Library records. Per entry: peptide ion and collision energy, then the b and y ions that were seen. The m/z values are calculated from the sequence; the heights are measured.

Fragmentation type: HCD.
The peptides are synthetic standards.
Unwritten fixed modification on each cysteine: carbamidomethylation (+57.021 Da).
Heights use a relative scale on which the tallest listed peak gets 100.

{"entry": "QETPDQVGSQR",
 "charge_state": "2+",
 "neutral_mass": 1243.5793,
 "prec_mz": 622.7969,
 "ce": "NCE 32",
 "productMz": [175.1190, 258.1085, 303.1775, 359.1561, 390.2096, 443.7225, 447.2310, 494.2463, 546.2994, 571.2358, 674.3580, 789.3849, 886.4377, 987.4854, 1116.5280],
 "rel": [9.0, 26.0, 2.0, 17.0, 4.0, 43.0, 55.0, 15.0, 26.0, 3.0, 33.0, 17.0, 100.0, 39.0, 4.0],
 "ion": ["y1", "b2", "y2", "b3", "y3", "y8++", "y4", "y9++", "y5", "b5", "y6", "y7", "y8", "y9", "y10"]}

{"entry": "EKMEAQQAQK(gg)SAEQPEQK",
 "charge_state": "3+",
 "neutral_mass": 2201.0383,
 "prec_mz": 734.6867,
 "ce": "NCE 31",
 "productMz": [147.1128, 258.1448, 275.1714, 389.1853, 404.2140, 423.1947, 458.7133, 501.2667, 518.2279, 579.7911, 589.2650, 629.3253, 643.8204, 679.3389, 687.3275, 717.3236, 743.3682, 758.3679, 787.3674, 807.3975, 829.4050, 842.9161, 845.3822, 851.3967, 907.4374, 916.4193, 964.4443, 972.9576, 1028.4736, 1044.4779, 1158.5750, 1286.6335, 1357.6707],
 "rel": [8.0, 17.0, 16.0, 16.0, 4.0, 3.0, 2.0, 87.0, 8.0, 22.0, 7.0, 17.0, 18.0, 15.0, 3.0, 10.0, 10.0, 30.0, 12.0, 5.0, 42.0, 22.0, 13.0, 11.0, 13.0, 100.0, 11.0, 32.0, 3.0, 16.0, 19.0, 6.0, 6.0],
 "ion": ["y1", "b2", "y2", "b3", "y3", "b7++", "b8++", "y4", "b4", "y9++", "b5", "y5", "y10++", "y11++", "b11++", "b6", "y12++", "y6", "b13++", "y13++", "y7", "y14++", "b7", "b14++", "y15++", "b8", "b16++", "y16++", "b17++", "b9", "y9", "y10", "y11"]}

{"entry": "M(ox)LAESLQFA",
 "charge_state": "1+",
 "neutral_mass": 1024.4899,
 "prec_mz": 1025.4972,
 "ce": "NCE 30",
 "productMz": [261.1267, 332.1638, 365.1819, 461.2065, 548.2385, 661.3225],
 "rel": [98.0, 100.0, 12.0, 53.0, 30.0, 12.0],
 "ion": ["b2", "b3", "y3", "b4", "b5", "b6"]}

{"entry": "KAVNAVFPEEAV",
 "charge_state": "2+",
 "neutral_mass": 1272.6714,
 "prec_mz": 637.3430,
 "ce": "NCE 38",
 "productMz": [118.0863, 189.1234, 200.1394, 292.1818, 299.2078, 318.1660, 365.7159, 413.2507, 414.2423, 447.2086, 484.2878, 543.2849, 544.2613, 583.3562, 691.3297, 730.4246, 827.4774, 956.5200, 1085.5626, 1156.5997],
 "rel": [55.0, 58.0, 3.0, 3.0, 15.0, 4.0, 6.0, 5.0, 4.0, 1.0, 24.0, 3.0, 18.0, 57.0, 4.0, 100.0, 2.0, 28.0, 7.0, 2.0],
 "ion": ["y1", "y2", "b2", "b6++", "b3", "y3", "b7++", "b4", "b8++", "y4", "b5", "b10++", "y5", "b6", "y6", "b7", "b8", "b9", "b10", "b11"]}

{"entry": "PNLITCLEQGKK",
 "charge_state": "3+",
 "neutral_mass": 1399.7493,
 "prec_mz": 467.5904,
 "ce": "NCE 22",
 "productMz": [147.1128, 212.1030, 230.6475, 275.2078, 295.1689, 325.1870, 332.2292, 351.7109, 431.7262, 438.2711, 460.2878, 482.2500, 538.7921, 589.3304, 595.3341, 652.3556, 699.3494, 702.4145, 812.4335, 862.4451, 941.4761, 963.4928, 1076.5769, 1126.5562],
 "rel": [10.0, 40.0, 5.0, 2.0, 4.0, 23.0, 10.0, 6.0, 12.0, 19.0, 27.0, 44.0, 53.0, 39.0, 94.0, 100.0, 24.0, 20.0, 5.0, 8.0, 3.0, 10.0, 3.0, 1.0],
 "ion": ["y1", "b2", "y4++", "y2", "y5++", "b3", "y3", "y6++", "y7++", "b4", "y4", "y8++", "y9++", "y5", "y10++", "y11++", "b6", "y6", "b7", "y7", "b8", "y8", "y9", "b10"]}

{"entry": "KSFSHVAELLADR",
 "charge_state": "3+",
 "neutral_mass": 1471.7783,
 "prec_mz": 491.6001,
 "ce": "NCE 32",
 "productMz": [175.1190, 237.6372, 290.1459, 294.1505, 294.1792, 343.6847, 361.1830, 379.2032, 443.7245, 450.2347, 474.2671, 500.2665, 512.2827, 555.7988, 556.8086, 587.2936, 672.8489, 686.3621, 716.3937, 757.3992, 787.4308, 886.4993, 999.5258, 1023.5582, 1110.5902],
 "rel": [28.0, 2.0, 5.0, 20.0, 1.0, 12.0, 30.0, 11.0, 17.0, 1.0, 42.0, 6.0, 12.0, 8.0, 2.0, 38.0, 23.0, 5.0, 44.0, 3.0, 100.0, 25.0, 3.0, 3.0, 3.0],
 "ion": ["y1", "y4++", "y2", "b5++", "y5++", "b6++", "y3", "b7++", "b8++", "b4", "y4", "b9++", "y9++", "y10++", "b10++", "b5", "y12++", "b6", "y6", "b7", "y7", "y8", "b9", "y9", "y10"]}

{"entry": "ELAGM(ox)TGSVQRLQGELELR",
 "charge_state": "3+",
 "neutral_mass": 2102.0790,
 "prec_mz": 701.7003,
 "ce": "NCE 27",
 "productMz": [175.1190, 243.1339, 288.2030, 314.1711, 518.2279, 530.3297, 557.3224, 621.3517, 659.3723, 670.8859, 714.4019, 716.3937, 742.9126, 793.4365, 844.4523, 866.9542, 895.4649, 930.9835, 957.5364],
 "rel": [2.0, 20.0, 11.0, 3.0, 2.0, 3.0, 10.0, 20.0, 2.0, 14.0, 16.0, 13.0, 78.0, 100.0, 6.0, 17.0, 61.0, 74.0, 3.0],
 "ion": ["y1", "b2", "y2", "b3", "b5", "y4", "y9++", "y10++", "y5", "y11++", "y12++", "y6", "y13++", "y14++", "y7", "y15++", "y16++", "y17++", "y8"]}